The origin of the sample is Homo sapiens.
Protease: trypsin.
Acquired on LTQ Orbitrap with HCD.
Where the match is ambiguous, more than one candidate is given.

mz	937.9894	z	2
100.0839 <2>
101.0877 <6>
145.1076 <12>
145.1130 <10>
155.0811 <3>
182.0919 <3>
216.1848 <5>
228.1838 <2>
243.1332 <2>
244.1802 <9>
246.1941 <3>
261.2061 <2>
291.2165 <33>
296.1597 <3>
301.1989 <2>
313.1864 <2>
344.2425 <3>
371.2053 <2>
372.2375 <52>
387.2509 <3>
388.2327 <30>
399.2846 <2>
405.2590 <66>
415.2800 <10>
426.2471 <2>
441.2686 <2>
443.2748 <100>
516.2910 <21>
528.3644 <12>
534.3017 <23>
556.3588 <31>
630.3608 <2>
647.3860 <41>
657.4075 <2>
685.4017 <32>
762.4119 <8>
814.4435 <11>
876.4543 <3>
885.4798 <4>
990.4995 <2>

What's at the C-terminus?
K, lysine.

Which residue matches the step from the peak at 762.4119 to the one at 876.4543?
Subtraction gives 114.0424, which matches the residue mass of asparagine (N) (114.0429).

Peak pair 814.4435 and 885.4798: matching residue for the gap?
The spacing comes out at 71.0363. That corresponds to alanine (A), residue mass 71.0371.

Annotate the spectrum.
y1 +K(itraq4) = 291.2165 | y2 +N = 405.2590 | y3 +E = 534.3017 | y4 +L = 647.3860 | y5 +D = 762.4119 | y6 +N = 876.4543 | y7 +N = 990.4995 | b1 +(itraq4)-V = 244.1802 | b2 +Q = 372.2375 | b3 +A = 443.2748 | b4 +L = 556.3588 | b5 +E = 685.4017 | b6 +E = 814.4435 | b7 +A = 885.4798 | y2-H2O = 387.2509 | y2-NH3 = 388.2327 | y3-H2O = 516.2910 | y4-NH3 = 630.3608 | b3-NH3 = 426.2471 | a1 = 216.1848 | a2 = 344.2425 | a3 = 415.2800 | a4 = 528.3644 | a5 = 657.4075 | int(LE) = 243.1332 | int(QAL) = 313.1864

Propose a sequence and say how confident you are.
(itraq4)-VQALEEANNDLENK(itraq4)
Chance of being right: 99%

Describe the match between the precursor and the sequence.
Theoretical m/z = 937.9885, thus error = +0.9 ppm.

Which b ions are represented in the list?
b1, b2, b3, b4, b5, b6 and b7.

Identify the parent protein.
Keratin, type I cytoskeletal 9 (KRT9, P35527), residues 171 to 184.

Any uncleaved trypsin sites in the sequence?
None.